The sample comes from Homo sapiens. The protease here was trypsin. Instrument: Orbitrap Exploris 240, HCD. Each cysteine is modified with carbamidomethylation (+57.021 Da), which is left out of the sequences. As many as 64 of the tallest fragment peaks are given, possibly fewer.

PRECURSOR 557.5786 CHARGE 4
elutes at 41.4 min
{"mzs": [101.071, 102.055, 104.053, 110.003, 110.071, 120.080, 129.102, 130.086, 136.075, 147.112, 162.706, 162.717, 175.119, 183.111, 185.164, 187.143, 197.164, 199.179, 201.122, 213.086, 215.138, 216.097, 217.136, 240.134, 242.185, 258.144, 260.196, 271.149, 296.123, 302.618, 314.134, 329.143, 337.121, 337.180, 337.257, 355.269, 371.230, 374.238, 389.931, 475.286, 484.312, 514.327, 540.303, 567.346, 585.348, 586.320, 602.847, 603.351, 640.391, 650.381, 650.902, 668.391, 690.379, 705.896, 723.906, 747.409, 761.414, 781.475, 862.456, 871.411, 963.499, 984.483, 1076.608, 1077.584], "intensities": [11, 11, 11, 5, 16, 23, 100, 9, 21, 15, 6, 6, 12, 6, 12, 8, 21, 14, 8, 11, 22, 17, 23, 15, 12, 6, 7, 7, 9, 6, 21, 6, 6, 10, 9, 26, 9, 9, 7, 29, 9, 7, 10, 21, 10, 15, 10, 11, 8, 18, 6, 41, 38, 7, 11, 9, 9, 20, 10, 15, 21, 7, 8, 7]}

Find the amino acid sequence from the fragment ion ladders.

At charge 4+, a precursor m/z of 557.5786 gives a neutral mass of 2226.285 Da.

y series, read from the C-terminus, starting from water plus a proton (19.018):
y1 147.112: +128.094 = K
y2 260.196: +113.084 = L/I
y3 374.238: +114.042 = N
y4 475.286: +101.048 = T
y5 603.351: +128.065 = Q
y6 690.379: +87.028 = S
y7 761.414: +71.035 = A
y8 862.456: +101.042 = T
y9 963.499: +101.043 = T
Intact peptide (MH+) less the final y ion: 1263.79 = a gap (residues unknown)

The b series is read from the N-terminus and starts from a proton (1.007):
b2 242.185: +241.178 = a gap that fits K + L/I (order open)
b3 355.269: +113.084 = L/I
b5 567.346: +212.077 = a gap that fits D + P (order open)
b6 668.391: +101.045 = T
b7 781.475: +113.084 = L/I

Joining the ladders at b 781.475 and y 963.499: 483.33 = a gap (residues unknown)

From these steps alone: [241.178 Da]L[212.077 Da]TL[483.33 Da]TTASQTNLK. Read L as L or I.

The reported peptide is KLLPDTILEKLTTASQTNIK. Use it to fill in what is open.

241.178 Da is KL, whose residues add up to 241.179.
212.077 Da is PD, whose residues add up to 212.080.
483.33 Da is LEKL, whose residues add up to 483.306.
Its calculated mass is 2226.283 Da, and the precursor gives 2226.285.

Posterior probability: 99%
What each peak is: y1+ at 147.112 | y2+ at 260.196 | y3+ at 374.238 | y4+ at 475.286 | y5+ at 603.351 | y6+ at 690.379 | y7+ at 761.414 | y8+ at 862.456 | y9+ at 963.499 | y10+ at 1076.608 | y11++ at 602.847 | y13++ at 723.906 | b2+ at 242.185 | b3+ at 355.269 | b5+ at 567.346 | b6+ at 668.391 | b7+ at 781.475 | y1-H2O+ at 129.102 | y1-NH3+ at 130.086 | y5-NH3+ at 586.320 | y6-NH3++ at 337.180 | b3-H2O+ at 337.257 | b6-H2O+ at 650.381 | int(PDT-H2O) at 296.123 | int(PDT) at 314.134 | int(LEK) at 371.230 | int(ILEK) at 484.312 | int(PDTIL) at 540.303 | Imm-Q at 101.071 | Imm-E at 102.055